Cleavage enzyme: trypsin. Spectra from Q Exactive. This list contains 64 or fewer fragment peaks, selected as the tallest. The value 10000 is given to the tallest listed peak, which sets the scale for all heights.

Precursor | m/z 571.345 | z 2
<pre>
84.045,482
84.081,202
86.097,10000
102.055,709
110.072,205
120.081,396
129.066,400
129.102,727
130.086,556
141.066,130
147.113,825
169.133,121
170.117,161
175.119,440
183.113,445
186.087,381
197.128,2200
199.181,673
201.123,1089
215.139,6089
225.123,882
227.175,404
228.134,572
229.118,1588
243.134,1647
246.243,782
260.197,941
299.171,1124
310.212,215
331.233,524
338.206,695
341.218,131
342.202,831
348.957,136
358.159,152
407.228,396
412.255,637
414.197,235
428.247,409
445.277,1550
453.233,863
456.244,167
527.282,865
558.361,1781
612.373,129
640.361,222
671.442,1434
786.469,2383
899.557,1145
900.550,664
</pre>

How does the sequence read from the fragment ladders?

Precursor neutral mass is 1140.675 Da (m/z 571.345, charge state 2+).

Reading the y ions from the C-terminus, with water plus a proton (19.018) as the start:
y1 147.113: +128.095 = K
y2 260.197: +113.084 = L/I
y3 331.233: +71.036 = A
y4 445.277: +114.044 = N
y5 558.361: +113.084 = L/I
y6 671.442: +113.081 = L/I
y7 786.469: +115.027 = D
y8 899.557: +113.088 = L/I
From the last y ion up to MH+: 242.13 = a gap that fits E + L/I, or K + N (order open)

The steps fix <242.13>LDLLNALK, where a mass stands for residues that they leave open. Leu and Ile weigh the same, so both are written L.

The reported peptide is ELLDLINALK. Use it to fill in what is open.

EL accounts for the 242.13 gap (calc. 242.127).
The whole peptide comes to 1140.675 Da, against 1140.675 measured.

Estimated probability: 99%
Fragment annotation: 86.10 -> imm L/I, 215.14 -> a2, 786.47 -> y7, 558.36 -> y5, 243.13 -> b2, 229.12 -> LD internal, 445.28 -> y4, 671.44 -> y6, 899.56 -> y8, 299.17 -> INA internal, 201.12 -> LD-CO internal, 260.20 -> y2, 225.12 -> b2-H2O, 453.23 -> b4-H2O, 342.20 -> LLD internal, 147.11 -> y1, 129.10 -> y1-H2O, 102.06 -> a1, 338.21 -> b3-H2O, 199.18 -> LL-CO internal, 412.26 -> LINA internal, 228.13 -> IN internal, 130.09 -> y1-NH3, 331.23 -> y3, 84.05 -> imm E-H2O, 428.25 -> y4-NH3, 227.18 -> LL internal, 186.09 -> NA internal, 84.08 -> imm K-NH3, 456.24 -> DLIN internal, 341.22 -> LIN internal